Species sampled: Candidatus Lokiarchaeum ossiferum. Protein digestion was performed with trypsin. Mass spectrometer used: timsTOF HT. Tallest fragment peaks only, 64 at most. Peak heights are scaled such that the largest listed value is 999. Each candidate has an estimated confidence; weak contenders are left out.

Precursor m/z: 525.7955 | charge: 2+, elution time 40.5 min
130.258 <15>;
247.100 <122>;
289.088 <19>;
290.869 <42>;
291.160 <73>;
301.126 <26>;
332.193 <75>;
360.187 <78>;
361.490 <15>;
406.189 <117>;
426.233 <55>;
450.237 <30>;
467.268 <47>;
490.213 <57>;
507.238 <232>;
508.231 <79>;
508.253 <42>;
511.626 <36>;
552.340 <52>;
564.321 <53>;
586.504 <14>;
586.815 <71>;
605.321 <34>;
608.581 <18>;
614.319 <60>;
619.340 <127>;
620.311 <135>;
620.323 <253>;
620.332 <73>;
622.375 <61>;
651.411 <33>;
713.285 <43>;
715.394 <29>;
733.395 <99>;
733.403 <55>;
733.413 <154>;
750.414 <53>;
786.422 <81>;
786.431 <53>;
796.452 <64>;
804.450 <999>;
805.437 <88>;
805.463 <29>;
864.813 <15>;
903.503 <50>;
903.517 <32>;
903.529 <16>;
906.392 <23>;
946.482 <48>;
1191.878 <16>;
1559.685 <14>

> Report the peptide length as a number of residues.
The peptide is 10 residues long.

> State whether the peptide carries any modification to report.
Yes, this peptide has deamidation on N7.

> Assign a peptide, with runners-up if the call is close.
FVALLTN[Deamidated]GSK
Probability: 0.95

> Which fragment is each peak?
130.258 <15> [?];
247.100 <122> [?];
289.088 <19> [?];
290.869 <42> [?];
291.160 <73> [?];
301.126 <26> [?];
332.193 <75> [?];
360.187 <78> [?];
361.490 <15> [?];
406.189 <117> [y4];
426.233 <55> [?];
450.237 <30> [?];
467.268 <47> [?];
490.213 <57> [y5-NH3];
507.238 <232> [y5];
508.231 <79> [?];
508.253 <42> [?];
511.626 <36> [?];
552.340 <52> [?];
564.321 <53> [?];
586.504 <14> [?];
586.815 <71> [?];
605.321 <34> [?];
608.581 <18> [?];
614.319 <60> [?];
619.340 <127> [?];
620.311 <135> [?];
620.323 <253> [y6];
620.332 <73> [?];
622.375 <61> [?];
651.411 <33> [?];
713.285 <43> [?];
715.394 <29> [y7-H2O];
733.395 <99> [?];
733.403 <55> [?];
733.413 <154> [y7];
750.414 <53> [?];
786.422 <81> [?];
786.431 <53> [y8-H2O];
796.452 <64> [?];
804.450 <999> [y8];
805.437 <88> [?];
805.463 <29> [?];
864.813 <15> [?];
903.503 <50> [?];
903.517 <32> [y9];
903.529 <16> [?];
906.392 <23> [?];
946.482 <48> [?];
1191.878 <16> [?];
1559.685 <14> [?]

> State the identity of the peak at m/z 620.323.
That's y6 at m/z 620.323, in other words the last 6 residues (LTNGSK), charge 1+.

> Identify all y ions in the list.
y4, y5, y6, y7, y8 and y9.